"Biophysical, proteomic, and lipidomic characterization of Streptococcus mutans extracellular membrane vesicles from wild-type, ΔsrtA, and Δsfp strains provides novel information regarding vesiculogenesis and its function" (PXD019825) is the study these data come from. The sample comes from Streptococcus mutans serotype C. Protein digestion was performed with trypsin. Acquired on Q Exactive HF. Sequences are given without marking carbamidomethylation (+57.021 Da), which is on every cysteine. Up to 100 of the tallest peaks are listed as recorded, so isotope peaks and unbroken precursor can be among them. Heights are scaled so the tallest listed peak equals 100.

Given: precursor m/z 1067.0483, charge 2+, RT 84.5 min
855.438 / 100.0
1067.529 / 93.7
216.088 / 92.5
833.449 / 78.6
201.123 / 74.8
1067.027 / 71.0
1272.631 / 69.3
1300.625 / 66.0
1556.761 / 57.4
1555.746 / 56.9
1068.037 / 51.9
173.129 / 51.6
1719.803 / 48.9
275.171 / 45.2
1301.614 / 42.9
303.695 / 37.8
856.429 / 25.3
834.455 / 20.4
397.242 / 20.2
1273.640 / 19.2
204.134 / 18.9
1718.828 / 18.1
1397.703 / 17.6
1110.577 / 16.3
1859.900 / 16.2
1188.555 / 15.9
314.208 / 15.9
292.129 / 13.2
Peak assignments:
204.134  y(2)+
275.171  y(3)+
833.449  y(8)+
1555.746  y(16)+
1718.828  y(17)+
201.123  b(2)+
314.208  b(3)+
1300.625  b(13)+
1397.703  b(14)+
397.242  b(4)-H2O+
173.129  a(2)+
292.129  int YQ
834.455  y(8)+ iso1
1556.761  y(16)+ iso1
Interpretation: TVLTYGTGTEAAIPGLYQAGK, carrying a sodium ion in place of a proton (+21.982 Da) at an undetermined site
Estimated probability: 0.40